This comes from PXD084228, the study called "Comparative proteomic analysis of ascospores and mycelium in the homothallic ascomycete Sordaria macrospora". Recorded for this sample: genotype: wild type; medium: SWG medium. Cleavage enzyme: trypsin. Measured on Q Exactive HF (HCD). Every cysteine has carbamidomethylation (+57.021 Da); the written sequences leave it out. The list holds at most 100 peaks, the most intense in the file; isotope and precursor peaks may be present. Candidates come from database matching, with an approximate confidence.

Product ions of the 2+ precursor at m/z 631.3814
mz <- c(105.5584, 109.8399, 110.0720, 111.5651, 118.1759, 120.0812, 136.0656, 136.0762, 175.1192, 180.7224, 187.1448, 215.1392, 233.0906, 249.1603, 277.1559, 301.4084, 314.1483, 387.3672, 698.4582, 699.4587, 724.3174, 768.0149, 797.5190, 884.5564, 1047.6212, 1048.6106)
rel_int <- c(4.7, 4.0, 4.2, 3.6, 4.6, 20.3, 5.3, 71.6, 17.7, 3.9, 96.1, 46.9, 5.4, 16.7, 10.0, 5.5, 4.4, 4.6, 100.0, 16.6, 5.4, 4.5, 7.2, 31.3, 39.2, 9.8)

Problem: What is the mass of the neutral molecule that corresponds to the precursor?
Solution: With 1.00728 as the proton mass, (m/z − 1.00728) × 2 = 1260.748 Da.

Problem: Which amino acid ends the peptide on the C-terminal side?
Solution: Arginine, written R.

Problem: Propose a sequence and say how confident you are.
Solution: TLYSVPTVLLR
Est. probability: 0.99

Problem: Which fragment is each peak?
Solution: Imm-Y at 136.0762, y1 at 175.1192, a2 at 187.1448, b2 at 215.1392, internal-LY-CO at 249.1603, internal-LY at 277.1559, y6 at 698.4582, y6+i at 699.4587, y7 at 797.5190, y8 at 884.5564, y9 at 1047.6212

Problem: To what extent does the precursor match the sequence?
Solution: The calculated value is m/z 631.3794, and the resulting error is +3.2 ppm.